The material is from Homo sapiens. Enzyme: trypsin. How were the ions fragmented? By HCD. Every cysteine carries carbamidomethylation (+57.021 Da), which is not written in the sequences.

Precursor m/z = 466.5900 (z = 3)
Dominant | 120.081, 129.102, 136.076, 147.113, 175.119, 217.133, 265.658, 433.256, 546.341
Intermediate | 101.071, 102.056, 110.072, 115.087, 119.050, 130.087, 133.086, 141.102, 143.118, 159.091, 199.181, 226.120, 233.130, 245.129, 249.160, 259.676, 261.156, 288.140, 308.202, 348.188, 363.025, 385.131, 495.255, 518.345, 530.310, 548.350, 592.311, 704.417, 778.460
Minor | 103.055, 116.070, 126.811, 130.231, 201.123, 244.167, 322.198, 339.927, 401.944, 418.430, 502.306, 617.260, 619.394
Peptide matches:
* YLRLPYPFSNK: almost certain
Share of listed intensity explained: 60%
Bonds covered: 8 of 10
Protein: Heparanase (HPSE, Q9Y251)
Residues: 463-473
Precursor neutral mass: 1396.748 Da
Order not fixed by the main ion series: Y1-R3
Identified fragments: [(147.113, "y1 +K"), (261.156, "y2 +N"), (348.188, "y3 +S"), (495.255, "y4 +F"), (592.311, "y5 +P"), (433.256, "b3 +YLR"), (217.133, "b3^2"), (546.341, "b4 +L"), (322.198, "b5^2 +P"), (129.102, "y1-H2O"), (130.087, "y1-NH3"), (249.160, "a2"), (518.345, "a4"), (245.129, "internal PF"), (530.310, "internal RLPY"), (120.081, "Imm-F"), (136.076, "Imm-Y")]